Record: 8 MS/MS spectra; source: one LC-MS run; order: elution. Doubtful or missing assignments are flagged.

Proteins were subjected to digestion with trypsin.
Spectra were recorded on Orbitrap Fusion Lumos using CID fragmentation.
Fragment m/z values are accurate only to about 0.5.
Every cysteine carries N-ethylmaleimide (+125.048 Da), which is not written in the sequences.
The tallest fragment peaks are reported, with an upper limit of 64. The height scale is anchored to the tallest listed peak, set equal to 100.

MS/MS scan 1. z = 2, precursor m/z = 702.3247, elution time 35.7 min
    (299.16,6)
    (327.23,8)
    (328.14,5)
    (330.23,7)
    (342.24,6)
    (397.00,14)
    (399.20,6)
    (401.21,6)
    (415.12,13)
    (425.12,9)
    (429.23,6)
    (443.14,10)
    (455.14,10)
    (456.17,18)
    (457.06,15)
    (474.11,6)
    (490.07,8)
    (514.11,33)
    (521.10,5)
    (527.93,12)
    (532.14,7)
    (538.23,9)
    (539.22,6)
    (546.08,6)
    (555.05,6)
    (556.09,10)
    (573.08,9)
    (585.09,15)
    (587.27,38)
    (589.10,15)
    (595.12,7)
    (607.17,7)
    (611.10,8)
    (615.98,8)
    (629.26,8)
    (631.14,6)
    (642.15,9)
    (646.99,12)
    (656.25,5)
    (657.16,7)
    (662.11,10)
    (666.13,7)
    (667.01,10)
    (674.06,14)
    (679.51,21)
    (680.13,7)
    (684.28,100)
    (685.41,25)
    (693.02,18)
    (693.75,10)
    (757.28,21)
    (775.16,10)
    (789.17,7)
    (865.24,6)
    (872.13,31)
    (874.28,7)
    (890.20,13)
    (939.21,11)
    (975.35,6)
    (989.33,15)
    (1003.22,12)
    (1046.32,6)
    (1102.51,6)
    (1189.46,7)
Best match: LTDAMDN[Deamidated]GAPLER, high
Mods: deamidation on N7 | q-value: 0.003 | Observed mass: 1402.635 Da
Fragment annotation: 514.11 is y_4 | 532.14 is b_5 | 585.09 is y_5 | 595.12 is y_11²⁺ | 642.15 is y_6 | 646.99 is b_6 | 693.02 is precursor-H2O²⁺ | 757.28 is y_7 | 872.13 is y_8 | 890.20 is b_9 | 1003.22 is y_9 | 1189.46 is y_11

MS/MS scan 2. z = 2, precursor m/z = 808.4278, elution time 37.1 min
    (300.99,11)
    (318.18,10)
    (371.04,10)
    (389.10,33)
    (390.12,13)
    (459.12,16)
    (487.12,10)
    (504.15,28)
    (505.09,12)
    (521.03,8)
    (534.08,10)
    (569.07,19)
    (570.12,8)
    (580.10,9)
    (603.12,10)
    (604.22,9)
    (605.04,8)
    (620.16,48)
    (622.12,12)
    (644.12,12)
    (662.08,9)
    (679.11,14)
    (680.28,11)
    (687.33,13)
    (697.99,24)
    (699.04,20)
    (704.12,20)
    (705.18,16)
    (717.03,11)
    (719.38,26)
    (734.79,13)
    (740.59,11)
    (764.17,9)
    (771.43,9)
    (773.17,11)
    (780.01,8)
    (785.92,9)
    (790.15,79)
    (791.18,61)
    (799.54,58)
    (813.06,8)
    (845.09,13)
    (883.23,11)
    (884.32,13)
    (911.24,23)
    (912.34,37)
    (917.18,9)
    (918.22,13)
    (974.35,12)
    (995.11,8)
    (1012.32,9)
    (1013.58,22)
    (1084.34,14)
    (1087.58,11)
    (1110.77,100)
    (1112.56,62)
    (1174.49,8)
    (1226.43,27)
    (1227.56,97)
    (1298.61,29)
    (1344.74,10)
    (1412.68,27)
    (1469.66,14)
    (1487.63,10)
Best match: RDALLEN[Deamidated]VTVDANGK, fairly high
Mods: deamidation on N7 | Observed mass: 1614.841 Da
Fragment annotation: 318.18 is y_3 | 371.04 is y_4-H2O | 389.10 is y_4 | 487.12 is y_5-NH3 | 504.15 is y_5 | 505.09 is y_5 iso1 | 603.12 is y_6 | 799.54 is precursor-H2O²⁺ | 912.34 is b_8 | 1013.58 is b_9 | 1112.56 is b_10 | 1227.56 is b_11 | 1298.61 is b_12 | 1344.74 is y_13 | 1412.68 is b_13 | 1469.66 is b_14

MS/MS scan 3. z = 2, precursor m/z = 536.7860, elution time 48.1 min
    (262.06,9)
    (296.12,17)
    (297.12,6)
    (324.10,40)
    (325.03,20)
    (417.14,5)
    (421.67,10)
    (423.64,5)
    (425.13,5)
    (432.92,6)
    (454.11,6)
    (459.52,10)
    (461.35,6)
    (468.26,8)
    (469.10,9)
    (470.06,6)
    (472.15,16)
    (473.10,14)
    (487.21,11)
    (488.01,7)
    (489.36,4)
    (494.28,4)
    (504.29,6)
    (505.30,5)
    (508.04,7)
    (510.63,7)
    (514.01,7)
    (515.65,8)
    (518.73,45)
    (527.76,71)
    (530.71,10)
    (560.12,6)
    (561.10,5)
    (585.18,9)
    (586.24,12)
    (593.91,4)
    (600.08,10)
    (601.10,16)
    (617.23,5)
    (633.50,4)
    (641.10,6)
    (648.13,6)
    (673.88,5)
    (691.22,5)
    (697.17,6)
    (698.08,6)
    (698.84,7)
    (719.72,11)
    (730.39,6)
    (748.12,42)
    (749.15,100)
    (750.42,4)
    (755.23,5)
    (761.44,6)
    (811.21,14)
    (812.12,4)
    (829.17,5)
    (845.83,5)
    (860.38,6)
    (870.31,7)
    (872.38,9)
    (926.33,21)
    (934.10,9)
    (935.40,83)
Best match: HWYLPLDK as its M+1 isotope, high
Mods: none | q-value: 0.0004 | Observed mass: 1071.557 Da (M+1 peak)
Fragment annotation: 262.06 is y_2 | 296.12 is a_2 | 324.10 is b_2 | 454.11 is y_4-H2O | 469.10 is b_3-H2O | 472.15 is y_4 | 487.21 is b_3 | 585.18 is y_5 | 600.08 is b_4 | 697.17 is b_5 | 748.12 is y_6

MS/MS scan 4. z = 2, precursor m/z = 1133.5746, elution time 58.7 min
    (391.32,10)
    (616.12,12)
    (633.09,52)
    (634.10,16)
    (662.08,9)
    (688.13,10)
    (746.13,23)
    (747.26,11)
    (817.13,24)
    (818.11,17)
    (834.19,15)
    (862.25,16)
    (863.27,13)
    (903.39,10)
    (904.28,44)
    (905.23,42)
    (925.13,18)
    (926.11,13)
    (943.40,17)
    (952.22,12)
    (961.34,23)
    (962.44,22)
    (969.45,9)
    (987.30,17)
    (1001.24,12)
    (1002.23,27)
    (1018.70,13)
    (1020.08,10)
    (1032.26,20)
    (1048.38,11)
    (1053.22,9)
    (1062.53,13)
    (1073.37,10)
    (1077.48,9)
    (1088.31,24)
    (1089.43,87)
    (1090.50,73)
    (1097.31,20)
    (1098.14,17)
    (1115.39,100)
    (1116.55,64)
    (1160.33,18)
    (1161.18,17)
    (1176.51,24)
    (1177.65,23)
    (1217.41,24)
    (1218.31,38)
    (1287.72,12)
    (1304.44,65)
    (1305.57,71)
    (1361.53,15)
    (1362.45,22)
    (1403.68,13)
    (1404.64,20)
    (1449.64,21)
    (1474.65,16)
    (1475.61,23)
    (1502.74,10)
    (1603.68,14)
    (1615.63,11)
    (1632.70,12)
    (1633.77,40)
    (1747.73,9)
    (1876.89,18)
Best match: VIVSTYQAVSGAGQ[Deamidated]SAINETNR, low; else VIVSTYQAVSGAGQSAIN[Deamidated]ETNR, very low; else VIVSTYQAVSGAGQSAINETNR as its M+1 isotope, very low; else VIVSTYQ[Deamidated]AVSGAGQSAINETNR, very low
Observed mass: 2265.135 Da
Fragment annotation for the leading candidate: 616.12 is y_5-NH3 | 633.09 is y_5 | 634.10 is y_5 iso1 | 746.13 is y_6 | 747.26 is y_6 iso1 | 817.13 is y_7 | 862.25 is b_8 | 904.28 is y_8 | 943.40 is b_9-H2O | 961.34 is b_9 | 1048.38 is b_10 | 1073.37 is y_10-NH3 | 1077.48 is a_11 | 1088.31 is b_11-NH3 | 1176.51 is b_12 | 1218.31 is y_12 | 1305.57 is y_13 | 1362.45 is b_14 | 1404.64 is y_14 | 1449.64 is b_15 | 1475.61 is y_15 | 1502.74 is b_16-H2O | 1603.68 is y_16 | 1615.63 is b_17-H2O | 1633.77 is b_17 | 1747.73 is b_18 | 1876.89 is b_19

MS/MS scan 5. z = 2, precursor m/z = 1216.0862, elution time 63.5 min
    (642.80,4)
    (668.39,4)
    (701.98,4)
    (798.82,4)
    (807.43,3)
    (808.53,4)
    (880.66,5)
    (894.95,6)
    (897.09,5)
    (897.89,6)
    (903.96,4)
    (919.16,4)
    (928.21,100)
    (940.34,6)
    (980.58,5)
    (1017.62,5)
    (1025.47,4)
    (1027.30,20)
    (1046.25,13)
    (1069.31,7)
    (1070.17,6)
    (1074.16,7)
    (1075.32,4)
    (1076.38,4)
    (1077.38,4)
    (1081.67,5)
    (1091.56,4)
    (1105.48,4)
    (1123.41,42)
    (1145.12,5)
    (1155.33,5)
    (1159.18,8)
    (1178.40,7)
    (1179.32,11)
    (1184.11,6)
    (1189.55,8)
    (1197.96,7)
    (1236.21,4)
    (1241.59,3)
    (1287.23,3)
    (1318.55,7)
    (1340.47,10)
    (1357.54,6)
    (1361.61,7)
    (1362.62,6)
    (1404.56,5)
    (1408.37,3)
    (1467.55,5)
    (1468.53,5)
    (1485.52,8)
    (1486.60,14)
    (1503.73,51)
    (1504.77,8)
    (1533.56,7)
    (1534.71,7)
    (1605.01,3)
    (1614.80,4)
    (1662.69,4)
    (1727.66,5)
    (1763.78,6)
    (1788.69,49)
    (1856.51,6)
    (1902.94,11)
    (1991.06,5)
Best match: NAPVFNPSTYQGQVPENEVNAR, high
Mods: none | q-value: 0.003 | Observed mass: 2430.158 Da | Peptide ends: one end was not made by the enzyme
Fragment annotation: 894.95 is y_16²⁺ | 928.21 is y_8 or b_9 | 1025.47 is y_18²⁺ | 1027.30 is y_9 | 1091.56 is b_10 | 1123.41 is y_20²⁺ | 1155.33 is y_10 | 1340.47 is y_12 | 1404.56 is b_13 | 1485.52 is b_14-H2O or y_13-H2O | 1486.60 is b_14-NH3 or y_13-NH3 | 1503.73 is y_13 | 1504.77 is y_13 iso1 | 1788.69 is y_16 | 1902.94 is y_17

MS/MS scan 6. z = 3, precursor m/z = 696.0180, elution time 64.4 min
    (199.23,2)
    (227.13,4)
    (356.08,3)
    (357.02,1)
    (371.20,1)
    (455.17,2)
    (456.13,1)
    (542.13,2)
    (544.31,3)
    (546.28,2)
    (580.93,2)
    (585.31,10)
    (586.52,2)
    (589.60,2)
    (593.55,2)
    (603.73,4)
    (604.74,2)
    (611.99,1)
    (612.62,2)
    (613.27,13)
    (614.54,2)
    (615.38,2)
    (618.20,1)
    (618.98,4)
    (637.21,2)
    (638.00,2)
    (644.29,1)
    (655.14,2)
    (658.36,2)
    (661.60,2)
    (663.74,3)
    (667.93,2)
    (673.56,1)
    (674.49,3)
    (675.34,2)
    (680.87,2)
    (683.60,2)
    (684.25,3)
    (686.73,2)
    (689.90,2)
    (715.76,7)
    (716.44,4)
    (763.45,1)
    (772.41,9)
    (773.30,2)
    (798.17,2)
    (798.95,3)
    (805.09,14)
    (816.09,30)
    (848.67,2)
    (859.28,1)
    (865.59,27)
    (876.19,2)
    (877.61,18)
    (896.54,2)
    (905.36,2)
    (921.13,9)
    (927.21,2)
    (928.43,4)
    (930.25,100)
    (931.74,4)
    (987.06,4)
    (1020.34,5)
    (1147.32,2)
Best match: LIEVSLDENDSVTHDTIGK as its M+1 isotope, fairly high
Mods: none | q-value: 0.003 | Observed mass: 2085.032 Da (M+1 peak)
Fragment annotation: 199.23 is a_2 | 227.13 is b_2 | 356.08 is b_3 | 455.17 is b_4 | 542.13 is b_5 | 689.90 is precursor-H2O³⁺ | 715.76 is y_13²⁺ | 772.41 is y_14²⁺ | 816.09 is y_15²⁺ | 865.59 is y_16²⁺ | 921.13 is y_17-H2O²⁺ | 930.25 is y_17²⁺

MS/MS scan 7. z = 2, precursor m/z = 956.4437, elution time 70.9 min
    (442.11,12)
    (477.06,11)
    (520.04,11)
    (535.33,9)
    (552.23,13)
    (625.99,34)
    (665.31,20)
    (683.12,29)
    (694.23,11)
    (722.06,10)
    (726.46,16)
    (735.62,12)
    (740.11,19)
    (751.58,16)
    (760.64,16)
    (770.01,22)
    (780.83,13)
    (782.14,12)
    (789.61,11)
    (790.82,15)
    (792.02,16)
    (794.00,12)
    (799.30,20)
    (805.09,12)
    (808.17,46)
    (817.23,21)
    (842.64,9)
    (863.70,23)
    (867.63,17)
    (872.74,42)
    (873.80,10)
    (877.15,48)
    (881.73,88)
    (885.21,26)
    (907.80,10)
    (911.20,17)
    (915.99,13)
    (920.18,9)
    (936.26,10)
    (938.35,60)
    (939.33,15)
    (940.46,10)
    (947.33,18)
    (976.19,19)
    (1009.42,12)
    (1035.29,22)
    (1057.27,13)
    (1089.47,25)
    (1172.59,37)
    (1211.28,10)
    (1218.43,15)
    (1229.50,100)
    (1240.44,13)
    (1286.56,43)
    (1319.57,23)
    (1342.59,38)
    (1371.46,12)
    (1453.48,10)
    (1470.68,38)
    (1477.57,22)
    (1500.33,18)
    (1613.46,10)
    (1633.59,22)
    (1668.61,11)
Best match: YGITGTTEIVHNPSYEM, high
Mods: none | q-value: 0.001 | Observed mass: 1910.873 Da | Peptide ends: one end was not made by the enzyme
Fragment annotation: 442.11 is y_3 | 625.99 is y_5 | 694.23 is b_7 | 722.06 is y_6-H2O | 740.11 is y_6 | 877.15 is y_7 | 881.73 is b_16²⁺ | 936.26 is b_9 | 947.33 is precursor-H2O²⁺ | 976.19 is y_8 | 1035.29 is b_10 | 1089.47 is y_9 | 1172.59 is b_11 | 1218.43 is y_10 | 1286.56 is b_12 | 1319.57 is y_11 | 1453.48 is b_14-NH3 | 1470.68 is b_14 | 1477.57 is y_13 | 1633.59 is b_15

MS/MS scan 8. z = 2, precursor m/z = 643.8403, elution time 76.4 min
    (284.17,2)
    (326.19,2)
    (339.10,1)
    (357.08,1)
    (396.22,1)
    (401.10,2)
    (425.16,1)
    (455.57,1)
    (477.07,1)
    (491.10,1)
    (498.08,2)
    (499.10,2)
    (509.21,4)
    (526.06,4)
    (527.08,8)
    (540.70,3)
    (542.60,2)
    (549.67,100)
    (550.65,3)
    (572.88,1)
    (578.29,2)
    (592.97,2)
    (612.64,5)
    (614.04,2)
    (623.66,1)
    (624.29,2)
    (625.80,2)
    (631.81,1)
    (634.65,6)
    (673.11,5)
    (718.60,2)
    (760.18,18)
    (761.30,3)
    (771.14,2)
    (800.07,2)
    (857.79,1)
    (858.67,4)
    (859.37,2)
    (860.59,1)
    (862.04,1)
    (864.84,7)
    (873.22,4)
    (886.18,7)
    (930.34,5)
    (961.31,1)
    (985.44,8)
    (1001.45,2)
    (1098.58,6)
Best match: TSPAGISFTVHGL, high
Mods: none | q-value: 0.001 | Observed mass: 1285.666 Da | Peptide ends: one end was not made by the enzyme
Fragment annotation: 326.19 is y_3 | 526.06 is y_5 | 527.08 is b_6 | 549.67 is y_11²⁺ or b_11²⁺ | 634.65 is precursor-H2O²⁺ | 673.11 is y_6 | 760.18 is y_7 | 873.22 is y_8 | 930.34 is y_9